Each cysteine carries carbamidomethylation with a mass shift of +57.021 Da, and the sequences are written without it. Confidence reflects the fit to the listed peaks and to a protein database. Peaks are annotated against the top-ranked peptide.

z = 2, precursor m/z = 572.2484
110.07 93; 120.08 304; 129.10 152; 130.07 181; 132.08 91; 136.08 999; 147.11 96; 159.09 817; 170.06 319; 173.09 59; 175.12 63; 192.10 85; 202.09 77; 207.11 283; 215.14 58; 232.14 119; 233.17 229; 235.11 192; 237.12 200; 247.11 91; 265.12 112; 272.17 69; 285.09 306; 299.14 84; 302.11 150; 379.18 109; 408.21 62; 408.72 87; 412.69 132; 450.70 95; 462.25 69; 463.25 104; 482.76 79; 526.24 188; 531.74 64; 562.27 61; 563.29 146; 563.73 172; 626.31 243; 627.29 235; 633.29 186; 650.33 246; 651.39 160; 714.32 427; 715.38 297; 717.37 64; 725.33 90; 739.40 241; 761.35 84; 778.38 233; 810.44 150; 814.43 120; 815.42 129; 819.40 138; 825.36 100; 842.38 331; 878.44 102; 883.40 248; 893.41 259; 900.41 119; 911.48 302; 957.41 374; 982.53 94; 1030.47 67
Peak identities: 175.12 [y1 +R] | 232.14 [y2 +G] | 379.18 [y3 +M[+15.9949]] | 526.24 [y4 +F] | 627.29 [y5 +T] | 714.32 [y6 +S] | 842.38 [y7 +Q] | 957.41 [y8 +D] | 302.11 [b2 +WD] | 462.25 [y4-CH4SO] | 563.29 [y5-CH4SO] | 650.33 [y6-CH4SO] | 778.38 [y7-CH4SO] | 825.36 [y7-NH3] | 412.69 [y7-H2O++] | 893.41 [y8-CH4SO] | 563.73 [prec-NH3++] | 120.08 [Imm-F] | 159.09 [Imm-W]
Putative peptide: WDQSTFM[+15.9949]GR, 99%
Modified residues: oxidation on M7; Error: +0.7 ppm; Intensity explained: 38%; Bond coverage: 8 of 8; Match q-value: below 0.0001

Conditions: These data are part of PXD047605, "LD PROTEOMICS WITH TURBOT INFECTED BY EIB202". The material is from Scophthalmus maximus. Recorded for this sample: material: liver lipid droplets; time: 48 hours post-injection; treatment: PBS injection (control). The peptides come from proteins digested with trypsin. For these measurements the instrument was Q Exactive HF and fragmentation was done by HCD.